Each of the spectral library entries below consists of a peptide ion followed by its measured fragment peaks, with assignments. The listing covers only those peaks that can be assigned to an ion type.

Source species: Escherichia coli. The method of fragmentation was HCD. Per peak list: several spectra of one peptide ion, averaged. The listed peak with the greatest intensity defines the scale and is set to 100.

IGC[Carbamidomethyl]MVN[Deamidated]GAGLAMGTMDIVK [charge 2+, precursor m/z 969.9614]
- 129.102 : 9.9 y1-H2O
- 130.086 : 7.1 y1-NH3
- 133.043 : 37.1 imm. C(cam)
- 143.118 : 14.6 a2
- 147.113 : 12.6 y1
- 171.113 : 16.9 b2
- 185.165 : 2.9 internal-IV-CO
- 201.124 : 3.5 internal-DI-CO
- 203.121 : 9.3 internal-MV-CO
- 213.161 : 3.0 internal-IV
- 218.059 : 25.4 internal-GC[Carbamidomethyl]
- 229.118 : 3.6 internal-DI
- 231.116 : 6.9 internal-MV
- 244.093 : 2.4 internal-N[Deamidated]GA
- 246.181 : 11.4 y2
- 264.083 : 9.3 internal-C[Carbamidomethyl]M-CO
- 292.078 : 15.5 internal-C[Carbamidomethyl]M
- 301.115 : 2.6 internal-N[Deamidated]GAG
- 303.148 : 12.9 a3
- 331.143 : 100.0 b3
- 348.123 : 2.6 internal-TMD
- 349.099 : 40.7 internal-GC[Carbamidomethyl]M
- 359.265 : 7.4 y3
- 391.146 : 9.0 internal-C[Carbamidomethyl]MV
- 405.148 : 7.6 internal-GTMD
- 434.189 : 8.9 a4
- 448.168 : 25.6 internal-GC[Carbamidomethyl]MV
- 462.183 : 16.7 b4
- 474.294 : 9.6 y4
- 533.258 : 10.8 a5
- 561.254 : 5.7 b5
- 605.334 : 10.2 y5
- 706.380 : 6.1 y6
- 763.403 : 27.3 y7
- 894.442 : 23.0 y8
- 965.479 : 30.1 y9
- 1078.565 : 5.0 y10
- 1135.585 : 23.7 y11
- 1206.621 : 12.9 y12
- 1263.646 : 25.5 y13
- 1360.660 : 7.1 y14-H2O
- 1378.672 : 65.0 y14
- 1459.732 : 3.5 y15-H2O
- 1477.744 : 16.0 y15
- 1608.784 : 4.0 y16
Confidence: 99%

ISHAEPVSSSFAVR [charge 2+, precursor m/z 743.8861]
- 110.072 : 25.8 imm. H
- 120.081 : 2.8 imm. F
- 143.118 : 1.3 internal-AV-CO
- 171.112 : 1.1 internal-AV
- 173.092 : 1.3 internal-AE-CO
- 173.128 : 1.3 a2
- 175.119 : 10.2 y1
- 181.108 : 3.3 internal-HA-CO
- 197.103 : 1.5 internal-SH-CO
- 201.086 : 1.4 internal-AE
- 201.123 : 1.9 b2
- 209.103 : 15.9 internal-HA
- 219.115 : 2.0 internal-FA
- 225.098 : 9.5 internal-SH
- 296.135 : 6.2 internal-SHA
- 320.134 : 7.8 internal-HAE-H2O
- 320.171 : 15.3 b3-H2O
- 338.145 : 9.6 internal-HAE
- 338.182 : 27.1 b3
- 345.225 : 1.0 y3
- 381.224 : 5.1 a4
- 391.208 : 2.1 b4-H2O
- 409.219 : 20.7 b4
- 425.177 : 12.0 internal-SHAE
- 475.258 : 1.1 y9²⁺
- 510.267 : 6.6 a5
- 520.251 : 4.6 b5-H2O
- 538.262 : 29.1 b5
- 579.324 : 1.3 y5
- 634.822 : 2.9 y12-H2O²⁺
- 643.828 : 28.5 y12²⁺
- 666.357 : 2.9 y6
- 678.338 : 2.0 y13-H2O²⁺
- 687.343 : 11.2 y13²⁺
- 734.386 : 1.1 b7
- 734.883 : 4.2 parent-H2O²⁺
- 753.389 : 6.9 y7
- 852.459 : 3.4 y8
- 931.498 : 2.0 y9-H2O
- 932.486 : 2.0 y9-NH3
- 949.509 : 100.0 y9
- 1060.541 : 3.4 y10-H2O
- 1078.552 : 35.0 y10
- 1131.575 : 1.5 y11-H2O
- 1149.589 : 35.4 y11
- 1286.641 : 1.6 y12
Confidence: 99%

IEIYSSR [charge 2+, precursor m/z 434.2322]
- 102.055 : 6.7 imm. E
- 112.087 : 2.5 imm. R-NH3
- 136.076 : 14.7 imm. Y
- 158.092 : 5.6 y1-NH3
- 175.071 : 1.1 internal-SS
- 175.119 : 23.6 y1
- 215.139 : 61.5 a2
- 223.107 : 2.3 internal-YS-CO
- 243.134 : 51.9 b2
- 245.123 : 4.7 y2-NH3
- 249.160 : 5.5 internal-IY-CO
- 251.103 : 2.1 internal-YS
- 256.627 : 1.9 y4²⁺
- 262.151 : 3.9 y2
- 277.154 : 3.0 internal-IY
- 332.157 : 6.3 y3-NH3
- 349.183 : 18.2 y3
- 356.218 : 1.4 b3
- 364.188 : 1.0 internal-IYS
- 494.236 : 2.4 y4-H2O
- 495.219 : 4.3 y4-NH3
- 512.245 : 52.7 y4
- 607.319 : 3.0 y5-H2O
- 608.307 : 3.0 y5-NH3
- 625.329 : 100.0 y5
- 736.367 : 10.6 y6-H2O
- 754.371 : 52.8 y6
Confidence: 99%

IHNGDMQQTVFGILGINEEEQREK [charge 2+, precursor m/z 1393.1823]
- 223.156 : 7.2 a2
- 251.150 : 50.3 b2
- 365.193 : 17.6 b3
- 537.242 : 40.7 b5
- 560.317 : 25.4 y4
- 668.282 : 22.8 b6
- 689.359 : 17.8 y5
- 796.339 : 26.5 b7
- 818.400 : 21.5 y6
- 924.400 : 30.6 b8
- 947.443 : 12.8 y7
- 1007.439 : 17.7 b9-H2O
- 1025.447 : 19.9 b9
- 1044.461 : 11.0 y8-NH3
- 1061.488 : 59.1 y8
- 1106.510 : 29.8 b10-H2O
- 1124.519 : 47.5 b10
- 1125.071 : 11.5 y19²⁺
- 1125.537 : 30.2 b10 13C
- 1174.565 : 16.4 y9
- 1231.594 : 90.8 y10
- 1259.602 : 12.8 y22-NH3²⁺
- 1268.116 : 41.5 y22²⁺
- 1271.588 : 37.9 b11
- 1320.131 : 13.7 b23²⁺
- 1327.656 : 11.0 y11-NH3
- 1328.619 : 36.9 b12
- 1329.632 : 37.5 b12 13C
- 1336.643 : 29.1 y23²⁺
- 1344.679 : 81.0 y11
- 1384.178 : 35.5 parent-H2O²⁺
- 1384.677 : 100.0 parent-NH3²⁺
- 1441.699 : 44.1 b13
- 1457.757 : 16.5 y12
- 1514.788 : 66.6 y13
- 1554.781 : 31.3 b14
- 1644.824 : 9.1 y14-NH3
- 1661.854 : 84.2 y14
- 1724.891 : 19.3 b16
- 1760.918 : 28.2 y15
- 1861.972 : 36.5 y16
- 1990.025 : 23.0 y17
- 2118.085 : 15.3 y18
- 2421.164 : 13.9 y21
Confidence: 99%

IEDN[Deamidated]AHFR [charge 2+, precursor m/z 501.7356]
- 102.055 : 33.5 imm. E
- 110.071 : 73.3 imm. H
- 112.087 : 8.3 imm. R-NH3
- 120.081 : 19.3 imm. F
- 157.109 : 3.8 y1-H2O
- 158.092 : 13.0 y1-NH3
- 175.119 : 74.7 y1
- 181.109 : 3.5 internal-AH-CO
- 209.104 : 14.0 internal-AH
- 215.139 : 57.2 a2
- 243.134 : 17.3 b2
- 257.140 : 4.9 internal-HF-CO
- 265.646 : 9.1 y4²⁺
- 285.134 : 8.4 internal-HF
- 305.160 : 8.4 y2-NH3
- 322.187 : 27.4 y2
- 323.160 : 7.3 y5²⁺
- 324.130 : 8.3 internal-N[Deamidated]AH
- 356.172 : 5.4 internal-AHF
- 380.673 : 4.7 y6²⁺
- 436.189 : 8.0 y7-H2O²⁺
- 439.157 : 11.1 internal-DN[Deamidated]AH
- 442.220 : 17.6 y3-NH3
- 459.247 : 24.8 y3
- 513.257 : 11.6 y4-NH3
- 530.284 : 100.0 y4
- 628.286 : 12.2 y5-NH3
- 645.312 : 56.2 y5
- 743.313 : 8.5 y6-NH3
- 760.337 : 49.3 y6
- 871.369 : 10.6 y7-H2O
- 889.380 : 52.3 y7
Confidence: 99%